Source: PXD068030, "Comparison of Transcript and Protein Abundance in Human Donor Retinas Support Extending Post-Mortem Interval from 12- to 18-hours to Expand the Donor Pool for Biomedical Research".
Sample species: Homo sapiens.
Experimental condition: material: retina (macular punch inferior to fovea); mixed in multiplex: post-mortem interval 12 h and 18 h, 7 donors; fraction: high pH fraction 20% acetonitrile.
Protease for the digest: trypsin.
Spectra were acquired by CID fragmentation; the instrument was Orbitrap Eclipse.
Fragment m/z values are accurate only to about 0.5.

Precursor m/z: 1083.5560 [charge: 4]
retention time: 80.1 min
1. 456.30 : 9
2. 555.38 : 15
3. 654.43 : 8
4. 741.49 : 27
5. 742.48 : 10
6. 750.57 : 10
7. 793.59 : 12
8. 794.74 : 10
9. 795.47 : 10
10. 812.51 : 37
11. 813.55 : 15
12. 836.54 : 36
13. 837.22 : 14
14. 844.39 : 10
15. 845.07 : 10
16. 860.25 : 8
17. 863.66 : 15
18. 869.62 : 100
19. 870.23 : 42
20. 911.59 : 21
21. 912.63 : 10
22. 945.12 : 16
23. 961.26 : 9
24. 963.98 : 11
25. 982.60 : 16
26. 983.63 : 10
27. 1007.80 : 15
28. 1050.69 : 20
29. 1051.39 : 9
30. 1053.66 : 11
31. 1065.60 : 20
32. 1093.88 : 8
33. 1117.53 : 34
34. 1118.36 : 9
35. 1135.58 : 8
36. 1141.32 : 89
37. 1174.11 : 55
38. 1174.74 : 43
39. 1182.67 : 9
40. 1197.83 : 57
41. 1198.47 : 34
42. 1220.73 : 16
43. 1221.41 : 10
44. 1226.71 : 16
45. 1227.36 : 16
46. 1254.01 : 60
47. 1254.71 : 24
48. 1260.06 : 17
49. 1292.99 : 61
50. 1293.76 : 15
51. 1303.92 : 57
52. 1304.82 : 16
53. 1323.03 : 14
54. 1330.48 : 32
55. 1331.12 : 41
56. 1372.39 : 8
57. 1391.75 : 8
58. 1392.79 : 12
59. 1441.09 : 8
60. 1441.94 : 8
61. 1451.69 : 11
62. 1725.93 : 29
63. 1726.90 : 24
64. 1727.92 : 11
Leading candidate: [TMTpro]-SENNSSNSDIVHVEK[TMTpro]EEVPEGMEEAAVASVVLPAR (almost certain, 99%)
Mods: a TMTpro tag on the N-terminus and a TMTpro tag on K15
Monoisotopic mass: 4330.1884 Da
Matched intensity: 68%
Bond coverage: 18 of 34
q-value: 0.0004
Source protein: Bcl-2-like protein 13 (BCL2L13, Q9BXK5)
Protein positions: 298-332
Taxon: Homo sapiens
Interpreted peaks:
| m/z | ion |
|---|---|
| 456.30 | y4 |
| 555.38 | y5 |
| 654.43 | y6 |
| 741.49 | y7 |
| 742.48 | y7 M+1 |
| 750.57 | y15^2 |
| 812.51 | y8 |
| 813.55 | y8 M+1 |
| 836.54 | b5 or b17^3 |
| 844.39 | b13^2 |
| 863.66 | y17^2 |
| 869.62 | b18^3 |
| 911.59 | y9 |
| 912.63 | y9 M+1 |
| 945.12 | b20^3 |
| 963.98 | b21^3 |
| 982.60 | y10 |
| 983.63 | y10 M+1 |
| 1007.80 | b22^3 |
| 1050.69 | b23^3 |
| 1053.66 | y11 |
| 1093.88 | b24^3 |
| 1117.53 | b25^3 |
| 1141.32 | b26^3 |
| 1174.11 | b27^3 |
| 1182.67 | y12 |
| 1197.83 | b28^3 |
| 1254.01 | b17^2 |
| 1292.99 | b31^3 |
| 1303.92 | b18^2 |
| 1323.03 | y22^2 |
| 1330.48 | b32^3 |
| 1372.39 | y23^2 |
| 1441.09 | y24^2 |
| 1451.69 | b11 |
| 1725.93 | y17 |
| 1726.90 | y17 M+1 |